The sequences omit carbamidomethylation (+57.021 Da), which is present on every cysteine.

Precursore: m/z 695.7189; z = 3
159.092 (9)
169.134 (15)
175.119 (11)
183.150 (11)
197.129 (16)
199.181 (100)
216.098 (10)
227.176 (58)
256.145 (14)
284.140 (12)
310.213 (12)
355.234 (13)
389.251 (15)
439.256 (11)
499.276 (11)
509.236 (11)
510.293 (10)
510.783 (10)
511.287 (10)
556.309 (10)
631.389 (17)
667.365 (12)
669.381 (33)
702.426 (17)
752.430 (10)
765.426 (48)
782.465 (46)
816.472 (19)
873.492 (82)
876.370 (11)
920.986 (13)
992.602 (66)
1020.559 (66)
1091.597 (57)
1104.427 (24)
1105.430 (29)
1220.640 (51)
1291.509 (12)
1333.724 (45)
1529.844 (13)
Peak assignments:
- 169.134: int(PV-CO)
- 197.129: int(PV)
- 199.181: a2
- 216.098: int(QS)
- 227.176: b2
- 310.213: int(PVL)
- 355.234: b3
- 439.256: int(PVLE)
- 510.293: int(PVLEA)
- 510.783: y9^2+
- 511.287: y9^2+ iso1
- 556.309: b5
- 631.389: y5
- 667.365: y12^2+
- 702.426: y6
- 752.430: b7
- 765.426: y14^2+
- 816.472: y7
- 873.492: y8
- 920.986: y17-H2O^2+
- 1020.559: y9
- 1091.597: y10
- 1220.640: y11
- 1333.724: y12
- 1529.844: y14
Sequence: LLQSNPVLEAFGNAKTLRN [0.75]; LLQSNPVLEAFGNAKTIRN [0.25]

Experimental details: Origin (species): Homo sapiens. Sample conditions: strain: A549; material: cells; treatment: TNF-alpha; extract: diGly ubiquitin remnant enrichment, SCX fractionation; method: SILAC labelling; fraction: 4. Note that fragmentation was by HCD.